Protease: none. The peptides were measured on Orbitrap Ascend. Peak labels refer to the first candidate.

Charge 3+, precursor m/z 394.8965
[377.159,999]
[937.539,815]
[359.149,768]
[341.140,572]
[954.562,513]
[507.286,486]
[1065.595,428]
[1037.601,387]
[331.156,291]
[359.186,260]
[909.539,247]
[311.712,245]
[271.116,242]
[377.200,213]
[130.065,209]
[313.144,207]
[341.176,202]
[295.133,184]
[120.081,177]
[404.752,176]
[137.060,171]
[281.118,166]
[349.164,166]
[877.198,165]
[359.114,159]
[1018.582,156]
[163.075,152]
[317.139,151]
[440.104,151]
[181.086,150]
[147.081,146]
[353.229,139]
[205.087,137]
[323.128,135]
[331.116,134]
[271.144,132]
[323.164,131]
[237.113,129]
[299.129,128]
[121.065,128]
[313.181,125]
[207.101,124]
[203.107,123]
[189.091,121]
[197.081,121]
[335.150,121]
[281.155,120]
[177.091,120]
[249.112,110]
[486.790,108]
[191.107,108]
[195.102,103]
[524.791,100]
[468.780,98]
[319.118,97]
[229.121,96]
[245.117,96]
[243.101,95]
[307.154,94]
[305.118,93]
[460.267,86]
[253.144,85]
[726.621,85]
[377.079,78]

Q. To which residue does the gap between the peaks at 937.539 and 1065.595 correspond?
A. Here the gap is 128.056, a match for glutamine (Q) with its residue mass of 128.059.

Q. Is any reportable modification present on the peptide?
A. No, none.

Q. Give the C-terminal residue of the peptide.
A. That is valine (V).

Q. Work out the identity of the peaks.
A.
359.19	y5++
353.23	b3+
311.71	b5++
404.75	b6++
937.54	b7+
1065.60	b8+
229.12	y2-NH3+
460.27	b7-H2O++
524.79	b8-NH3++
909.54	a7+
1037.60	a8+

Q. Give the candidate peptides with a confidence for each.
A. RPVLRWEQV 99%